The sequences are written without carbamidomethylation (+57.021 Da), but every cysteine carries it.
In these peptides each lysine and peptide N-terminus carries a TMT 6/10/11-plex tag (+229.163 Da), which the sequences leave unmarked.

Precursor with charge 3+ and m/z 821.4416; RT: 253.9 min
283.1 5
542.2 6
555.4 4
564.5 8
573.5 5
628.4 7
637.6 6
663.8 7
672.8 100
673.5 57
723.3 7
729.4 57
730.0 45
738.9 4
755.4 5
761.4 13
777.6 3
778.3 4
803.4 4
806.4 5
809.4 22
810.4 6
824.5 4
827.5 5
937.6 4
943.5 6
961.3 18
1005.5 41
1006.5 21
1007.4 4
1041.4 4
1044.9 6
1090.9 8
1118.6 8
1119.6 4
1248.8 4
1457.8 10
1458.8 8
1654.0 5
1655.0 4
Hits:
#1 ITWLAETTQALPVPAVCVTY (confidence 90%)
Precursor mass error: -4.1 ppm; Matched intensity: 63%; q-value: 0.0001; Precursor neutral mass: 2461.303 Da; Order not shown by the fragments: I1-E6, T7-A10, P12-V13, P14-V16, C17-V18, T19-Y20
What each peak is:
283.1  y2
542.2  y4
663.8  b10-H2O(2+)
672.8  b10(2+)
729.4  b11(2+)
809.4  y7
810.4  y7 13C
827.5  b13(2+)
943.5  b6
961.3  b16(2+)
1005.5  y9
1006.5  y9 13C
1090.9  b18(2+)
1118.6  y10
1119.6  y10 13C
1457.8  b11
1458.8  b11 13C
1654.0  b13
1655.0  b13 13C

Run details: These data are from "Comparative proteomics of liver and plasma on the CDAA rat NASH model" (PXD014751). The sample comes from Rattus norvegicus. Experimental condition: strain: Han Wistar (RjHan:WI); time: 12 weeks on diet; diet: CDAA and CSAA animals mixed in one TMT plex. Digest: trypsin. Instrument: Orbitrap Fusion Lumos (fragmentation by CID). Fragments were measured at unit resolution, so match them within 0.5 m/z.